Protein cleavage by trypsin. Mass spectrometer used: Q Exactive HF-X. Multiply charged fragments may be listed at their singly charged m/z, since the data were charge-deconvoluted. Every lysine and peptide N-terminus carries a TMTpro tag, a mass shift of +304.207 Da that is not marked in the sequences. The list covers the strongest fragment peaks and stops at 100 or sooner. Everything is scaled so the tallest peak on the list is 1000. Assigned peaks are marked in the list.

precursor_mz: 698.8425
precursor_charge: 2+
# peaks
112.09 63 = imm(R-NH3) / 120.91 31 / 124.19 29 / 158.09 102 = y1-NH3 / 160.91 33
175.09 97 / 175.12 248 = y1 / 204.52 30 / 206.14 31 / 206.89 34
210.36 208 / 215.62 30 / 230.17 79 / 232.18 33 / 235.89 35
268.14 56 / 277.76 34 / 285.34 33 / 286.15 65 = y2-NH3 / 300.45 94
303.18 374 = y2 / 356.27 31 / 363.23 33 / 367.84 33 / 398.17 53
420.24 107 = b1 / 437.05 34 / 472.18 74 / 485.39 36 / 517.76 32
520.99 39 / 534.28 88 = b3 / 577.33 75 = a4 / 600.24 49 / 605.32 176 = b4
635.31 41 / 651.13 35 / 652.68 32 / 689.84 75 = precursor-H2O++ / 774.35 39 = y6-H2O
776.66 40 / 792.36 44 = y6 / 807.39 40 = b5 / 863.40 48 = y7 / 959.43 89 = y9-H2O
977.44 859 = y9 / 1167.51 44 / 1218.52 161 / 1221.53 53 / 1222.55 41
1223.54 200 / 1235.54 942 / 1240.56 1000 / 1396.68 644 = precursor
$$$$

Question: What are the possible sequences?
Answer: DGGAW[Oxidation]GTEQR
Estimated probability: 0.90

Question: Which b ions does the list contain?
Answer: b1, b3, b4 and b5.

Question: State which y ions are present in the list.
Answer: y1, y2, y6, y7 and y9.

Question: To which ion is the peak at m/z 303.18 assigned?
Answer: You are looking at y2 at m/z 303.18, which corresponds to the last 2 residues (QR), charge 1+.